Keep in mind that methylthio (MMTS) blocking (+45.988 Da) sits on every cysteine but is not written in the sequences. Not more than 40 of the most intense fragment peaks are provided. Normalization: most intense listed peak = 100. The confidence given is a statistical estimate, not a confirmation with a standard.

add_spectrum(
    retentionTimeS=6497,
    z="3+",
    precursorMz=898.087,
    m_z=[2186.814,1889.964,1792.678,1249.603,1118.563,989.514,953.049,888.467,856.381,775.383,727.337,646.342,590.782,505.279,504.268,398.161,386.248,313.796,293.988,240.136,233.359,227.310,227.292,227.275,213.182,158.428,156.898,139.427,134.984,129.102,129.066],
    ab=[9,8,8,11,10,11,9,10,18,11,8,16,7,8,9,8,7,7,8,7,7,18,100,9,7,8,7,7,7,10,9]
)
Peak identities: 504.268: y4; 646.342: y6 +AA; 775.383: y7 +E; 888.467: y8 +L; 989.514: y9 +T; 1118.563: y10 +E; 1249.603: y11 +M; 727.337: b7; 856.381: b8 +E; 129.102: y1-H2O
Matches:
* QQAQEAAELQTNMMETLEAADLEK	strong, 90%
Modifications: none; Theoretical neutral mass: 2691.2368 Da; Explained intensity: 30%; Backbone bonds with an ion: 9 of 23; Precursor neutral mass: 2691.239 Da; Residues the ladder does not order: Q1-A7, L9-M13, D21-K24

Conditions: The sample material stems from Arabidopsis thaliana. The sample: strain: Col-0; material: seedlings, 7-day-old; extract: streptavidin pull-down of biotinylated proteins, on-bead trypsin digest. Digestion enzyme: trypsin. Acquisition: HCD on Orbitrap Exploris 480.